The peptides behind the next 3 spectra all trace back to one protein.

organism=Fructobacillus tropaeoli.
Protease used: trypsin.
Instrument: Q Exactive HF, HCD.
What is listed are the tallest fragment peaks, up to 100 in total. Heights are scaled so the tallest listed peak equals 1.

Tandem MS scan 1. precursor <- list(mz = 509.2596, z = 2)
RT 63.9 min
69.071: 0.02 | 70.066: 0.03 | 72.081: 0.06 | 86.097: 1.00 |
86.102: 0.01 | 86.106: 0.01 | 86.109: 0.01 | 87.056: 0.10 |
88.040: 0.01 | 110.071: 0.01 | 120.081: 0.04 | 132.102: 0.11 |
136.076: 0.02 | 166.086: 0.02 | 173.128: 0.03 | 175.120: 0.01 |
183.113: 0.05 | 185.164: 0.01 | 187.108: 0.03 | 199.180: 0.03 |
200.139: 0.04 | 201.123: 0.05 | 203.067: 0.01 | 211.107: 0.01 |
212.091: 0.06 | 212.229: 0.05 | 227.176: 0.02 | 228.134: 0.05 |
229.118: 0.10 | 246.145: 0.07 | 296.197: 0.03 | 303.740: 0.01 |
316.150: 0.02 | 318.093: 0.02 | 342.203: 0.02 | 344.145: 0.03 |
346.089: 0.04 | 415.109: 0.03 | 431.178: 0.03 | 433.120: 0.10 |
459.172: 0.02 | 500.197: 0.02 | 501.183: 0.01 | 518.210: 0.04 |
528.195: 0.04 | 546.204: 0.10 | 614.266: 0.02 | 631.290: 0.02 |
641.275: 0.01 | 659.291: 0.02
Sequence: ISDDDILNL
Confidence in the match: almost certain
Could also be: none close
Peaks accounted for: 86.097 imm. L/I, 132.102 y1, 229.118 y2-NH3, 87.056 imm. N, 546.204 b5, 433.120 internal SDDD, 246.145 y2, 183.113 b2-H2O, 228.134 y2-H2O, 201.123 b2, 518.210 a5, 528.195 b5-H2O, 346.089 internal DDD, 344.145 internal DDI, 431.178 b4, 173.128 a2, 199.180 internal IL-CO, 659.291 b6, 459.172 internal DDDI, 631.290 a6, 342.203 y3-NH3, 227.176 internal IL, 316.150 b3, 318.093 internal SDD, 203.067 internal SD, 88.040 imm. D, 641.275 b6-H2O

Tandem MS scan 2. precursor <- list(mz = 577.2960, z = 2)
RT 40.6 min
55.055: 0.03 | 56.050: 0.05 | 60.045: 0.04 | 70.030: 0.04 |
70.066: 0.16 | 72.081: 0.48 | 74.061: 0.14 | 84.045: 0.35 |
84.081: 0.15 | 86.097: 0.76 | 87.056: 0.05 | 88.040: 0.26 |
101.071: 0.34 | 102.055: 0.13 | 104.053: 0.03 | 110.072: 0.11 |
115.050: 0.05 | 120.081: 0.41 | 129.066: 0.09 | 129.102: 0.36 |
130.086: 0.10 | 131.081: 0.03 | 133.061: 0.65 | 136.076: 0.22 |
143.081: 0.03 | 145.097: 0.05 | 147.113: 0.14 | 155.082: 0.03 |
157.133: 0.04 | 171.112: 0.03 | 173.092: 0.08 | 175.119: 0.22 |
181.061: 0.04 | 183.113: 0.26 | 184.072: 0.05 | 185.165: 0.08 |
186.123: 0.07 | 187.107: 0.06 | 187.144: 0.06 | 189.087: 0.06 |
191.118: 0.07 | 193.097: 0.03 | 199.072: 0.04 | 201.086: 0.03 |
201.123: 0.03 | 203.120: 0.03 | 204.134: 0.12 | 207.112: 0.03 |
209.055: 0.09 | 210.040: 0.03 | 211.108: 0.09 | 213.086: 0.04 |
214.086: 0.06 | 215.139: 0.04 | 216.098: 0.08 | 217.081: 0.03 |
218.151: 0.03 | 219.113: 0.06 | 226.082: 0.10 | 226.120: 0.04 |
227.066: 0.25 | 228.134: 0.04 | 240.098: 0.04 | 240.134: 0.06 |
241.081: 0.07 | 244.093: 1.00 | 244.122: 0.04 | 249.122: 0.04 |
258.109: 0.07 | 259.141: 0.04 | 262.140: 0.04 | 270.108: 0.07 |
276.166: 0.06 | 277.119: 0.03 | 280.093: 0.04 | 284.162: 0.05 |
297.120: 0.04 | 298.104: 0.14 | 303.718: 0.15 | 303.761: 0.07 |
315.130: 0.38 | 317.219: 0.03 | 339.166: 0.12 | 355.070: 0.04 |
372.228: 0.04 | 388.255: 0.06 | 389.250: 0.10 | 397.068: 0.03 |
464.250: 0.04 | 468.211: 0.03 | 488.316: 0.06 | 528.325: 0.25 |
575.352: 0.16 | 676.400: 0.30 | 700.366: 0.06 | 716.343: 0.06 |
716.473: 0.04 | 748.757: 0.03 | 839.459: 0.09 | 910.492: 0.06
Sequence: DQAYTSVLTR
Confidence in the match: almost certain
Could also be: none close
Peaks accounted for: 244.093 b2, 86.097 imm. L/I, 72.081 imm. V, 315.130 b3, 84.045 imm. Q-NH3, 101.071 imm. Q, 676.400 y6, 88.040 a1, 227.066 b2-NH3, 175.119 y1, 136.076 imm. Y, 575.352 y5, 298.104 b3-NH3, 74.061 imm. T, 226.082 b2-H2O, 389.250 y3, 839.459 y7, 216.098 a2, 187.144 internal LT-CO, 910.492 y8, 488.316 y4, 189.087 internal TS, 187.107 internal SV, 276.166 y2, 60.045 imm. S, 259.141 y2-NH3, 215.139 internal LT, 297.120 b3-H2O, 372.228 y3-NH3

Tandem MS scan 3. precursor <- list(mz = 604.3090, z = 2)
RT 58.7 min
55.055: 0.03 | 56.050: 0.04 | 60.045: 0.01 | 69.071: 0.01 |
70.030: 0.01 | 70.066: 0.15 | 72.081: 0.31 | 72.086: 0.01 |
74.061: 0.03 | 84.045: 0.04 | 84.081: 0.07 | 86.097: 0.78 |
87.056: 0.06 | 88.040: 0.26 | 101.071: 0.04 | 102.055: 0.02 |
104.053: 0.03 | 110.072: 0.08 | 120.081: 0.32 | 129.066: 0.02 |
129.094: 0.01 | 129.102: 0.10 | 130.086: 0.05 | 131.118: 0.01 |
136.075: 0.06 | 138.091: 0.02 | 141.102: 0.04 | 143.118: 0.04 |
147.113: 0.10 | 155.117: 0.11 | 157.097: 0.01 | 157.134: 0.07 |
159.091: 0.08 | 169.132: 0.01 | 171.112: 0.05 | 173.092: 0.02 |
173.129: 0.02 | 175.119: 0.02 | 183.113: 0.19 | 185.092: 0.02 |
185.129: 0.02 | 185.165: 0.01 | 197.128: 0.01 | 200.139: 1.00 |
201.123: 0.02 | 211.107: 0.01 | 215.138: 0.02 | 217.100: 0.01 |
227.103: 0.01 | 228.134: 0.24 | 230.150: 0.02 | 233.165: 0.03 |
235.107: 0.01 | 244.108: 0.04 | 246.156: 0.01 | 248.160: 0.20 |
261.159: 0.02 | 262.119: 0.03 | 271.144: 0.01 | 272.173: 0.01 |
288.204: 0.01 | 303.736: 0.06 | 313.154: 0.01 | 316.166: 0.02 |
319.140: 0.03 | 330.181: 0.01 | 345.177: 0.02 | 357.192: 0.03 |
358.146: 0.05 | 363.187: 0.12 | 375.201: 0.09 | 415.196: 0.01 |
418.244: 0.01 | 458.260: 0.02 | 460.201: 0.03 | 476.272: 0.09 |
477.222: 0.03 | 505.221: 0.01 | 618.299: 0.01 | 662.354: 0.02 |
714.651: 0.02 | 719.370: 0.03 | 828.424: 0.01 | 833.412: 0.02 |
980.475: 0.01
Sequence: NLFNGWIDTK
Confidence in the match: almost certain
Could also be: none close
Peaks accounted for: 200.139 a2, 86.097 imm. L/I, 120.081 imm. F, 88.040 imm. D, 228.134 b2, 248.160 y2, 363.187 y3, 129.102 y1-H2O, 147.113 y1, 375.201 b3, 476.272 y4, 159.091 imm. W, 84.081 imm. K-NH3, 87.056 a1, 130.086 y1-NH3, 244.108 internal GW, 719.370 y6, 74.061 imm. T, 262.119 internal FN, 357.192 b3-H2O, 233.165 internal LF-CO, 319.140 internal FNG, 261.159 internal LF, 230.150 y2-H2O, 833.412 y7, 345.177 y3-H2O, 662.354 y5, 458.260 y4-H2O, 505.221 internal FNGW, 415.196 internal WID, 211.107 b2-NH3, 980.475 y8

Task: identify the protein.
2,3-bisphosphoglycerate-dependent phosphoglycerate mutase (gpmA, A0A3F3HHC1).

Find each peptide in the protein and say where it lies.
NLFNGWIDTK (18-27), DQAYTSVLTR (51-60), ISDDDILNL (203-211).

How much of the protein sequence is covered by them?
The protein has 237 residues and they cover 29 of them (12%).